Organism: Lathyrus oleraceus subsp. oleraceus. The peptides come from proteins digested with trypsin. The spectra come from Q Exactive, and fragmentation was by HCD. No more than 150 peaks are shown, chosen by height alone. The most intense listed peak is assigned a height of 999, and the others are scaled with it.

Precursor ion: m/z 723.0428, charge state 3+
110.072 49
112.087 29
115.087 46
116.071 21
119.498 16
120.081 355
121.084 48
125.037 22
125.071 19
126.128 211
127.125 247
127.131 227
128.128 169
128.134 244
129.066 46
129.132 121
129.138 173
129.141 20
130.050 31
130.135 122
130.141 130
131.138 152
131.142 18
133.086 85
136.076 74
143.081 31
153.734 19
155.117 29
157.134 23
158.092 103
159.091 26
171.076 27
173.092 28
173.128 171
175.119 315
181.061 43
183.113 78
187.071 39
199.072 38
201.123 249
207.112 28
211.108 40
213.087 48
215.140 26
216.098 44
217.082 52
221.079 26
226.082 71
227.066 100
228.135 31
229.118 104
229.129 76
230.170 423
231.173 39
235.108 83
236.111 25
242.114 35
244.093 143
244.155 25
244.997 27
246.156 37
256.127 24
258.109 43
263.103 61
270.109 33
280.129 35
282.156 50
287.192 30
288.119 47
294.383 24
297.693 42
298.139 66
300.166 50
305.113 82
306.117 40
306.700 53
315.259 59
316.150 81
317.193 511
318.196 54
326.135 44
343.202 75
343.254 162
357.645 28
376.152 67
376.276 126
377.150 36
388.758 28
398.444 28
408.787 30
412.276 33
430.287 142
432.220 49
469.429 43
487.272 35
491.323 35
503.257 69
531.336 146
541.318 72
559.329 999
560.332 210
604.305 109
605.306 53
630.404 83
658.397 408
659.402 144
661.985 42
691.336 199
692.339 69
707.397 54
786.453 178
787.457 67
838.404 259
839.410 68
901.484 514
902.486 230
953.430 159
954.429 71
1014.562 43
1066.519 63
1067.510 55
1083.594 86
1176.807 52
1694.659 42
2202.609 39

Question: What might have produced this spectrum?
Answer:
  [TMT6plex]-LSEVQDLSLDFSTADAAR, probability 0.99

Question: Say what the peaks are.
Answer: 175.12 [y1], 246.16 [y2], 317.19 [y3], 432.22 [y4], 503.26 [y5], 604.31 [y6], 691.34 [y7], 838.40 [y8], 953.43 [y9], 1066.52 [y10], 343.25 [b1], 430.29 [b2], 559.33 [b3], 658.40 [b4], 786.45 [b5], 901.48 [b6], 1014.56 [b7], 158.09 [y1-NH3], 229.13 [y2-NH3], 300.17 [y3-NH3], 412.28 [b2-H2O], 541.32 [b3-H2O], 1083.59 [b8-H2O], 315.26 [a1], 531.34 [a3], 630.40 [a4], 115.09 [AA-CO internal], 143.08 [AA internal], 173.09 [TA internal], 173.13 [LS-CO internal], 183.11 [LS-H2O internal], 187.07 [AD internal], 199.07 [SE-H2O internal], 201.12 [LS internal], 207.11 [FS-CO internal], 211.11 [EV-H2O internal], 216.10 [QD-CO internal], 217.08 [SE internal], 228.14 [VQ internal], 229.12 [EV internal], 235.11 [FS internal], 244.09 [QD internal], 258.11 [ADA internal], 263.10 [DF internal], 270.11 [TAD-H2O internal], 288.12 [TAD internal], 298.14 [SEV-H2O internal], 316.15 [SEV internal], 112.09 [imm R-NH3], 120.08 [imm F], 230.17 [tag ion], 126.13 [reporter], 127.13 [reporter], 127.13 [reporter], 128.13 [reporter], 128.13 [reporter], 129.13 [reporter], 129.14 [reporter], 129.14 [reporter], 130.14 [reporter], 130.14 [reporter], 131.14 [reporter], 131.14 [reporter], 121.08 [imm F isotope], 231.17 [tag ion isotope], 236.11 [FS internal isotope], 318.20 [y3 isotope], 560.33 [b3 isotope], 605.31 [y6 isotope], 659.40 [b4 isotope], 692.34 [y7 isotope], 787.46 [b5 isotope], 839.41 [y8 isotope], 902.49 [b6 isotope], 954.43 [y9 isotope]

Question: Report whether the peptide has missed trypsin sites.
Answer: No, none.

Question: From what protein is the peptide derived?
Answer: Nucleolar protein 5-1 (KIW84_025342, A0A9D5B8V1, Pisum sativum), residues 71 to 88; number of other genes with the same peptide: 3.